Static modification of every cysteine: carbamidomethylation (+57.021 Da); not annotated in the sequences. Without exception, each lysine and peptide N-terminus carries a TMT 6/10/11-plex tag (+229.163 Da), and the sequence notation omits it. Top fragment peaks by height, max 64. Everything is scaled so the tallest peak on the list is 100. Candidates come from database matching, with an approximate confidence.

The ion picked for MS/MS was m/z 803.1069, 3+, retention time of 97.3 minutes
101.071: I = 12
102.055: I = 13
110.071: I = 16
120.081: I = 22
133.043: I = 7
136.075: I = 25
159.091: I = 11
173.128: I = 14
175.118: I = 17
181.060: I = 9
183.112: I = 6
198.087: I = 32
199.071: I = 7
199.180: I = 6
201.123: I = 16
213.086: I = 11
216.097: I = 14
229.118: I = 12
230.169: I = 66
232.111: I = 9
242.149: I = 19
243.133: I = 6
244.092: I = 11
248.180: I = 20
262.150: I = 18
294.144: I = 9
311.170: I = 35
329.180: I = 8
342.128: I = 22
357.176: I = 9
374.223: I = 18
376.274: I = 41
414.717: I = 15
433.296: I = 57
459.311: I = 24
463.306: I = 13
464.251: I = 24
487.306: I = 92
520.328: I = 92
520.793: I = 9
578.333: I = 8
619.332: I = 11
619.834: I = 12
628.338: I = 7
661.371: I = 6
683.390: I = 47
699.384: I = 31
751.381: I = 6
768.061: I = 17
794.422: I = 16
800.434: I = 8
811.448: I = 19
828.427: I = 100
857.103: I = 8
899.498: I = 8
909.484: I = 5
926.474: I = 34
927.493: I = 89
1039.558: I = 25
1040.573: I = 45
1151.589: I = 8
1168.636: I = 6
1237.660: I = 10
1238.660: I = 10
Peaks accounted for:
mz,ion
828.427,b6+
487.306,b3+
520.328,y3+
927.493,b7+
230.169,cleaved tag
433.296,y2+
683.390,y4+
1040.573,b8+
376.274,y1+
311.170,int(LQS-H2O)
926.474,y6+
198.087,int(QS-H2O)
699.384,b5+
1039.558,y7+
136.075,imm(Y)
459.311,a3+
342.128,int(PDE)
242.149,int(LQ)
811.448,y5+
374.223,b2+
794.422,y5-NH3+
201.123,int(SI)
216.097,int(QS)
173.128,int(SI-CO)
102.055,imm(E)
229.118,int(EV)
101.071,imm(Q)
244.092,int(DQ)
213.086,int(PD)
1238.660,b10-H2O+ isotope
1237.660,b10-H2O+
357.176,int(LDQ)
800.434,a6+
899.498,a7+
329.180,int(LQS)
1168.636,b9+
183.112,int(SI-H2O)
909.484,b7-H2O+
Match: SGIPDEVLQSILDQYSGK
Probability: 99%
Runners-up: nothing close
Mods: only the fixed ones
Precursor error: -2.5 ppm
Intensity explained: 79%
Bonds covered: 14 of 17
Source protein: Zinc finger protein 281 (Znf281, Q99LI5)
Organism: Mus musculus
Order not shown by the fragments: S1-G2, P4-D5, S10-I11

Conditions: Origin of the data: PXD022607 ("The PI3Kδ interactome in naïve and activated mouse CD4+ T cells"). Origin (species): Mus musculus. Affinity purification of biotin-tagged PI3K p110δ from primary mouse CD4+ T cells, compared with control purifications from BirA-only mice, identifies the p110δ interactome. Purifications from unstimulated and TCR-stimulated cells were compared, and the interactome of naïve CD4+ T cells was compared with that of IL-2-expanded T cell blasts. Three independent experiments were TMT10plex-labelled and pooled. The sample: material: CD4+ T cell blasts; extract: streptavidin affinity purification; mixed: p110δ-AviTag vs control pull-down, unstimulated vs TCR-stimulated. Proteins were cut into peptides with trypsin. Precursors were fragmented using HCD; instrument: Q Exactive Plus.